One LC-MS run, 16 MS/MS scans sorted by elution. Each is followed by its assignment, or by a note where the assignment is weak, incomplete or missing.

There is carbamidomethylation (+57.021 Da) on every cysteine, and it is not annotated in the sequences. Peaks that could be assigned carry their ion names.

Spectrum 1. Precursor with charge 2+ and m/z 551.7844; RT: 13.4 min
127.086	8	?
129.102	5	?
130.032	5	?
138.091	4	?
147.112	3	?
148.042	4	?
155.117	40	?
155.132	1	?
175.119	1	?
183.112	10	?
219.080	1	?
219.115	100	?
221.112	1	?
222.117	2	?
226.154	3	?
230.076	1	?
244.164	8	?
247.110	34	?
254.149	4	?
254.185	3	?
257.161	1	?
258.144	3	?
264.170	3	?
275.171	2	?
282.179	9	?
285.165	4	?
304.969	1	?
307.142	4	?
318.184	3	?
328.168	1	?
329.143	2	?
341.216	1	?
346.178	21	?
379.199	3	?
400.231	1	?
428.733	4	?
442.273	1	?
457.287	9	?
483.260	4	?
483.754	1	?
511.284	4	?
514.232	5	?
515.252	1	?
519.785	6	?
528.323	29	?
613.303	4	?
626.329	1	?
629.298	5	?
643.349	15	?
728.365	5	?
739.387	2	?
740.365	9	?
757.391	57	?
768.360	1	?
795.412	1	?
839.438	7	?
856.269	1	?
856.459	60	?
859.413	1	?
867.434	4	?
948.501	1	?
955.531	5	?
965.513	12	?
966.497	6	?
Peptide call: unidentified

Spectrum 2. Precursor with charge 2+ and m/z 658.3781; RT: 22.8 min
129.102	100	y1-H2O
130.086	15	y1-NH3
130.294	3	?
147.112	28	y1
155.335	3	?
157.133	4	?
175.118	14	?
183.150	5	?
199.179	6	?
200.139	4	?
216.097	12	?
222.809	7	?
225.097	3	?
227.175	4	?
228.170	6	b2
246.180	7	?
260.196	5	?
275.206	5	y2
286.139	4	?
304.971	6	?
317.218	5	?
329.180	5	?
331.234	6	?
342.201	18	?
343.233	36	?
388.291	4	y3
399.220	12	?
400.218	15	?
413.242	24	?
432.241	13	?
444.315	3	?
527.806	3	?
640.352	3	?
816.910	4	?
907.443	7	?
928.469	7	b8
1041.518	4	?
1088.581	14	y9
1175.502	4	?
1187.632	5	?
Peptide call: KVTQELNDLKK
Est. probability: 75%

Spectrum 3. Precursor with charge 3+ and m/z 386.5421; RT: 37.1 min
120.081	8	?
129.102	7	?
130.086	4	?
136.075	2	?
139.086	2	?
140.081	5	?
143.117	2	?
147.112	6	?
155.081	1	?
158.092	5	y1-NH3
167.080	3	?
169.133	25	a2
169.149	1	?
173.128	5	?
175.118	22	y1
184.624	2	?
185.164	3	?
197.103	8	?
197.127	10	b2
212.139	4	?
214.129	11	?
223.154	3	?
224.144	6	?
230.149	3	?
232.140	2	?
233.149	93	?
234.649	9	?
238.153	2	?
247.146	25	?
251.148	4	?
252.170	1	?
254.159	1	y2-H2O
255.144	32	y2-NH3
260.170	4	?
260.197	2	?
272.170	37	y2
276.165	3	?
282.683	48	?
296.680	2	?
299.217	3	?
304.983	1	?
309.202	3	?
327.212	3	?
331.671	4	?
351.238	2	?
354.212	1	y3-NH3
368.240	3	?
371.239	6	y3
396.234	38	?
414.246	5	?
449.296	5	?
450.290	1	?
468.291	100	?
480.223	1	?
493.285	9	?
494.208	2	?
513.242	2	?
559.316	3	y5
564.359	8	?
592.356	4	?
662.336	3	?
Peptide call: VPQHHTSVPR
Est. probability: 65%

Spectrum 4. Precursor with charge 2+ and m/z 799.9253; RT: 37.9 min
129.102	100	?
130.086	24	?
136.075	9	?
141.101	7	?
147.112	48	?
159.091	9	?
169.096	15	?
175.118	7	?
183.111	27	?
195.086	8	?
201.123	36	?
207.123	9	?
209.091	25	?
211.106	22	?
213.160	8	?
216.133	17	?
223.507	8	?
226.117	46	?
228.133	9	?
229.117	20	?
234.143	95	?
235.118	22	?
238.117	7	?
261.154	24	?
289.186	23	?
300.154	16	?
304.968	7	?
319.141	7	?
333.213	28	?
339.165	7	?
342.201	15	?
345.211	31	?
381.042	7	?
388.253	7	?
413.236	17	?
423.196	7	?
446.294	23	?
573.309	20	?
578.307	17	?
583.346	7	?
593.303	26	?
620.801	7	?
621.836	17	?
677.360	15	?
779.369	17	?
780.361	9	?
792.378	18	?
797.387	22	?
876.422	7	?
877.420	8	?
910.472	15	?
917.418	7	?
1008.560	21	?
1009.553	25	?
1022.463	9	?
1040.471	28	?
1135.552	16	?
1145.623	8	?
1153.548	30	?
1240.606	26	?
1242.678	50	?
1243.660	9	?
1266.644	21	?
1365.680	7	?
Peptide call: unknown

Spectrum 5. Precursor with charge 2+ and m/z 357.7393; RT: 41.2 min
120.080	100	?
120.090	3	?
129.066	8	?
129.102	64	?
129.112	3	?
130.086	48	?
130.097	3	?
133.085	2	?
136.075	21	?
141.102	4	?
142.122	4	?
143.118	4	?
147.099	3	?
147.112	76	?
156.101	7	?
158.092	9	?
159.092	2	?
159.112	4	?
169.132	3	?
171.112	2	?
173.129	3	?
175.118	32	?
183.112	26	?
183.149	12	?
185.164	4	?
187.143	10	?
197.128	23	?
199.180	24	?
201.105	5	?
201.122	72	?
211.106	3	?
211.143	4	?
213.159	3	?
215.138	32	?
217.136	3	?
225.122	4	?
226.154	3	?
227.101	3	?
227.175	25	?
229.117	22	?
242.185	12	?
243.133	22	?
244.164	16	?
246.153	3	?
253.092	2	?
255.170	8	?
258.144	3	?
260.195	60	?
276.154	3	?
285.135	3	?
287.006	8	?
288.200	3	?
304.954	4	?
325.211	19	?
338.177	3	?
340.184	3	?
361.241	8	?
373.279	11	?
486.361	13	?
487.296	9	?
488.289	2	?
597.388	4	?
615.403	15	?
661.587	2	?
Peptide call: unknown

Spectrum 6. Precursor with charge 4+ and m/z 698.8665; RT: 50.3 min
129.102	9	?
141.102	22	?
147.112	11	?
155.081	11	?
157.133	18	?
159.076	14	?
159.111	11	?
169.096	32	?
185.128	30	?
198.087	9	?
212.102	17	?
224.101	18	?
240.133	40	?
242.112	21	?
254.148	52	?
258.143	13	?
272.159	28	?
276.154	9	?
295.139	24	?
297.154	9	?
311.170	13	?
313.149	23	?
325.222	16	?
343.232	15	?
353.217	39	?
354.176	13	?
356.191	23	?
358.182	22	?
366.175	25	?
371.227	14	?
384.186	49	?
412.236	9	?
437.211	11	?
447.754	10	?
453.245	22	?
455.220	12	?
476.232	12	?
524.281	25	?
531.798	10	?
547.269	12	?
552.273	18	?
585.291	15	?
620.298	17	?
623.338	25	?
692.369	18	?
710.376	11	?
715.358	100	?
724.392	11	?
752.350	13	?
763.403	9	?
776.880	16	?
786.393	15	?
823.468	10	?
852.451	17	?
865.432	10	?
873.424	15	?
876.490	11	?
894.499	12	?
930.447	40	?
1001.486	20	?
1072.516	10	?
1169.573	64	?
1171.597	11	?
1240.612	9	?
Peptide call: not identified

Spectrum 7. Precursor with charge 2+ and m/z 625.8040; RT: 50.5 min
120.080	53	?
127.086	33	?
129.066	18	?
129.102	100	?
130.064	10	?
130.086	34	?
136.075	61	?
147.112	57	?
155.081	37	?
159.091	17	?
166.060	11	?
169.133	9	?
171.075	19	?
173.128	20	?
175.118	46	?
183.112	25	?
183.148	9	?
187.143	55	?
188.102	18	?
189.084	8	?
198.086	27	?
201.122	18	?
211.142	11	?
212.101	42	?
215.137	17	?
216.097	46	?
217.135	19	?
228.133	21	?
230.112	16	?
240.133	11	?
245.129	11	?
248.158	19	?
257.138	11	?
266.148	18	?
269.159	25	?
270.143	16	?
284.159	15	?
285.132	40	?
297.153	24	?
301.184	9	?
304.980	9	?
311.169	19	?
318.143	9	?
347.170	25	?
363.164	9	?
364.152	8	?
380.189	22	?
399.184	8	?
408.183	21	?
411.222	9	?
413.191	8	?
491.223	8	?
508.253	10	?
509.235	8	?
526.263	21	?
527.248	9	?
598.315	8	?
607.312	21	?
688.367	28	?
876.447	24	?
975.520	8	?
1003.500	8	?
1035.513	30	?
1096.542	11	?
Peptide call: not identified

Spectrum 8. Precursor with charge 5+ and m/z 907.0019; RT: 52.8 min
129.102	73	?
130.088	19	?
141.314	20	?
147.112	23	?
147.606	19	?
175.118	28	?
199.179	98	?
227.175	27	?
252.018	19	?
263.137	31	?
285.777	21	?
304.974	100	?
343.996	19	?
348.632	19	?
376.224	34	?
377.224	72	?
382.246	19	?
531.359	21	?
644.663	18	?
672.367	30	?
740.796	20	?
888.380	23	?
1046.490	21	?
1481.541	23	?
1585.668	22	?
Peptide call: unidentified

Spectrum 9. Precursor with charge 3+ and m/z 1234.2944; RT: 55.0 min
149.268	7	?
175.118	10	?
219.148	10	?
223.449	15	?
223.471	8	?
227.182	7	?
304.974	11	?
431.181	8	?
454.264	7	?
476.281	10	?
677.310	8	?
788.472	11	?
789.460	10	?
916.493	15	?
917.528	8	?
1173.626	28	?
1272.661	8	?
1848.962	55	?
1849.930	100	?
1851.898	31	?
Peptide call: no peptide assigned

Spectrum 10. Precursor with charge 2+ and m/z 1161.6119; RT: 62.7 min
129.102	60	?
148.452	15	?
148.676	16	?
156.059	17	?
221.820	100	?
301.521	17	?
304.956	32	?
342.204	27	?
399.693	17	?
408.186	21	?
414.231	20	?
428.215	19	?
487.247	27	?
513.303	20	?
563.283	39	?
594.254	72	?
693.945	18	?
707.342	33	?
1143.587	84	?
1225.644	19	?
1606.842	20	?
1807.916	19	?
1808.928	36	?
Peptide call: no peptide assigned

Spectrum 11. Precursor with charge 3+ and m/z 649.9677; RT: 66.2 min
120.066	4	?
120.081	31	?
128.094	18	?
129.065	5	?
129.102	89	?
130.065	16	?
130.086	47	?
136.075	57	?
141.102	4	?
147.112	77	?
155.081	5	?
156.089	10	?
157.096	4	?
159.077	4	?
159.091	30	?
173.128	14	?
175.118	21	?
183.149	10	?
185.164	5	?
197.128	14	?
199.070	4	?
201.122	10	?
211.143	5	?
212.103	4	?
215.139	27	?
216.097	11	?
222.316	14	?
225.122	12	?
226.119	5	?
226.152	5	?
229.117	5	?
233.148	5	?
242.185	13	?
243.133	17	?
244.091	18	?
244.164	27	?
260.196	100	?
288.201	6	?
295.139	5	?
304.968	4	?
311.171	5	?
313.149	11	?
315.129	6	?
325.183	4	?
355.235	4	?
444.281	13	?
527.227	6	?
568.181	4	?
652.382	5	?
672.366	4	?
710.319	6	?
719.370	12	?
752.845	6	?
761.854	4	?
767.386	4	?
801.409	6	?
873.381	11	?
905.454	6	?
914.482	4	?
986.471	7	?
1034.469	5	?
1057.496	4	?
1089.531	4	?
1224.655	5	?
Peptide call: unassigned
A peptide near this m/z would explain some peaks: KGFSEGLWEIENNPTVK (3+), giving y1 147.112, y4 444.281, y6 672.366, b7 719.370, y7 801.409, b8 905.454

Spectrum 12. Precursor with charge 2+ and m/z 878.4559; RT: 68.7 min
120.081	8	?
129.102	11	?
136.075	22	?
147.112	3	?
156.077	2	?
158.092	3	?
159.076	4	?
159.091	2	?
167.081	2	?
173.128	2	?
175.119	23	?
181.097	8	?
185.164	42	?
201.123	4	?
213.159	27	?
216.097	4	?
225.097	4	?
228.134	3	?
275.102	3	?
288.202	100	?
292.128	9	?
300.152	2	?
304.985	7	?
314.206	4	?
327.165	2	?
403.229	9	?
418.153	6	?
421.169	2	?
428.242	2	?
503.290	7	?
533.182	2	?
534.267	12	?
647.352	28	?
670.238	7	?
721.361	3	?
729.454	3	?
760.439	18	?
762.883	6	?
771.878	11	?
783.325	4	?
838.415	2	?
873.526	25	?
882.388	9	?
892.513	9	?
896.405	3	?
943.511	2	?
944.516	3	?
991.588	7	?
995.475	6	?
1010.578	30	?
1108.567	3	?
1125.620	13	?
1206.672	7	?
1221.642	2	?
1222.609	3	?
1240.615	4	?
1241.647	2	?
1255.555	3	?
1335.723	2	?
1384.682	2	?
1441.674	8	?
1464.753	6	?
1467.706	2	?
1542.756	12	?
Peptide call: not identified

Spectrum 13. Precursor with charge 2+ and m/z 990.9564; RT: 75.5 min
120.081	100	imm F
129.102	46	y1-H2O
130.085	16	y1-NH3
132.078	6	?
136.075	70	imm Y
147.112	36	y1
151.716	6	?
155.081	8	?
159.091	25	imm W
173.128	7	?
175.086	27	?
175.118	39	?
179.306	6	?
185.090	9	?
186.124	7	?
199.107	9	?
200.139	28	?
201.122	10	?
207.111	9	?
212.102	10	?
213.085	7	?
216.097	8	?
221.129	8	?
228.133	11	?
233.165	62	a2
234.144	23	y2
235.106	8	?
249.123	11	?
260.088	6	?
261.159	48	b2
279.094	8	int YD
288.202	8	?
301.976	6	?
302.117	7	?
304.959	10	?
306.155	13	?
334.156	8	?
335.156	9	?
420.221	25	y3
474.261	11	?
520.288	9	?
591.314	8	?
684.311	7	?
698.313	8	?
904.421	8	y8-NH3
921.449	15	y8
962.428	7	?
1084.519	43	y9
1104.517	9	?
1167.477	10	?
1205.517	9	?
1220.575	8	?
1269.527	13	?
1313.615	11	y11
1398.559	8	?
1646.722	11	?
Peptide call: FLYDETQYGTETLWSK
Est. probability: 85%
Calculated mass: 1979.9153 Da
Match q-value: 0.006
Source protein: Sacsin (Sacs, Q9JLC8)
Protein positions: 131-146

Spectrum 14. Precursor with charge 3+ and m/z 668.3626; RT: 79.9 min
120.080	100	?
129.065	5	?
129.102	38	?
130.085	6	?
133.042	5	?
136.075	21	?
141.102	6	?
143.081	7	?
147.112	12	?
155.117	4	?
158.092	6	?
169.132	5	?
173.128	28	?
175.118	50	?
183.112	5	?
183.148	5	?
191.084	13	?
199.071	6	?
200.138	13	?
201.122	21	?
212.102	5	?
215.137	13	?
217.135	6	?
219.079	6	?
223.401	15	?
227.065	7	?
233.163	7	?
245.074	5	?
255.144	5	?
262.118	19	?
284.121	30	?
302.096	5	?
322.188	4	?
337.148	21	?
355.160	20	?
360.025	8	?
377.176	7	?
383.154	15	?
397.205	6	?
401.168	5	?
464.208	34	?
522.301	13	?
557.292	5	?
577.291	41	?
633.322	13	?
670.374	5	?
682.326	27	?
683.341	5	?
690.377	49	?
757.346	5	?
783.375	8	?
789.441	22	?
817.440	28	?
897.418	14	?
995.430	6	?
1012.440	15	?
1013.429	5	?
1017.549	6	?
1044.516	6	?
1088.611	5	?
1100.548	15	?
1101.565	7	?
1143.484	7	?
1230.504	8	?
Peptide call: unidentified

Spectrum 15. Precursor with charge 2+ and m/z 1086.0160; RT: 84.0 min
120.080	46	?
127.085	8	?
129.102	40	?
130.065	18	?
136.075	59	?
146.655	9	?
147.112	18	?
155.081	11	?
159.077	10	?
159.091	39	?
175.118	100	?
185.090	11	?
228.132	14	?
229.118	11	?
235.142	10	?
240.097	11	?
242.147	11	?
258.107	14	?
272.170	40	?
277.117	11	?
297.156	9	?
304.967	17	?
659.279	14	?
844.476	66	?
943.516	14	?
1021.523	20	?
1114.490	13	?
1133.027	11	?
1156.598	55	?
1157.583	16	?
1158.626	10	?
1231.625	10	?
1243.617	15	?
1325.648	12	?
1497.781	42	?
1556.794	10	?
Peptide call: unknown

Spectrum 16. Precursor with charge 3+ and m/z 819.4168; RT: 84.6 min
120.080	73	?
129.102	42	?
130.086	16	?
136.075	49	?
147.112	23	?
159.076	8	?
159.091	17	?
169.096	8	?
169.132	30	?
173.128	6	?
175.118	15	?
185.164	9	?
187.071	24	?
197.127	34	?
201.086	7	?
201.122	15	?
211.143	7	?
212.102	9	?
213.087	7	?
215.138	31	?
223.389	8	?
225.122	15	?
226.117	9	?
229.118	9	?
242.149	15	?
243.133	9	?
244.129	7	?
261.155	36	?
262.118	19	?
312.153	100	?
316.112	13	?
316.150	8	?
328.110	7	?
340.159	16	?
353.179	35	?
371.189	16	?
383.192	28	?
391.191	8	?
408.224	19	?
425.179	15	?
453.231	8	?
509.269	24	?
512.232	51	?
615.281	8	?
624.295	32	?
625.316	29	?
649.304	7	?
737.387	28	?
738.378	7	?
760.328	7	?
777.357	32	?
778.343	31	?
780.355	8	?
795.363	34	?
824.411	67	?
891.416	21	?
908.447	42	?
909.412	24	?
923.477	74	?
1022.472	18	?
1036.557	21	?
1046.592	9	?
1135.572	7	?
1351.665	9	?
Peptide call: not identified

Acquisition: The sample material stems from Mus musculus. Experimental condition: material: male germ cells; fraction: fraction 2. Digested with trypsin. Acquired on Q Exactive HF with HCD.